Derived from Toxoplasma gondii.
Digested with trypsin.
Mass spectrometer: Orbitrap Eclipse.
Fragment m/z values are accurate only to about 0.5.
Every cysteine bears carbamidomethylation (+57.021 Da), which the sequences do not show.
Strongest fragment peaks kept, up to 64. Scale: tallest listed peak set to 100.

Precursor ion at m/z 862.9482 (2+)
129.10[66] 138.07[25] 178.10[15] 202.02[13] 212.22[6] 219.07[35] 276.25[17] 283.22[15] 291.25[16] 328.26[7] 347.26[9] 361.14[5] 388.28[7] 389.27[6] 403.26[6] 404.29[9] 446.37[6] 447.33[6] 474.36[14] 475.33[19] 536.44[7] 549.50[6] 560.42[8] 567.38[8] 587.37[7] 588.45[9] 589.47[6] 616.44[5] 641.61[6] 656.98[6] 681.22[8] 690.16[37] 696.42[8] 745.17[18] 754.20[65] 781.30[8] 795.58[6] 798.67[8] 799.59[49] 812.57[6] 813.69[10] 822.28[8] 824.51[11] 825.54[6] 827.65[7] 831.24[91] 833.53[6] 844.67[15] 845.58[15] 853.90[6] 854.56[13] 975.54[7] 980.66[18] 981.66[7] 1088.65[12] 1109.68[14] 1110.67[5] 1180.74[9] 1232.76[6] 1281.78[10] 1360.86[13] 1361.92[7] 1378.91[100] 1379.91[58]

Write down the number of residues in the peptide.
The peptide has 16 residues.

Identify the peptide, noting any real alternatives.
AM(ox)KPTAEGVKEYLGSK (0.99)

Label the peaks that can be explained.
291.25 y3, 404.29 y4, 567.38 y5, 696.42 y6, 824.51 y7, 980.66 y9, 1109.68 y10, 1180.74 y11, 1281.78 y12, 641.61 y12²⁺, 1378.91 y13, 690.16 y13²⁺, 754.20 y14²⁺, 827.65 y15²⁺, 219.07 b2, 347.26 b3, 616.44 b6, 129.10 y1-H2O, 549.50 y5-H2O, 1360.86 y13-H2O, 745.17 y14-H2O²⁺, 588.45 a6, 825.54 y7 isotope, 981.66 y9 isotope, 1110.67 y10 isotope, 1361.92 y13-H2O isotope, 1379.91 y13 isotope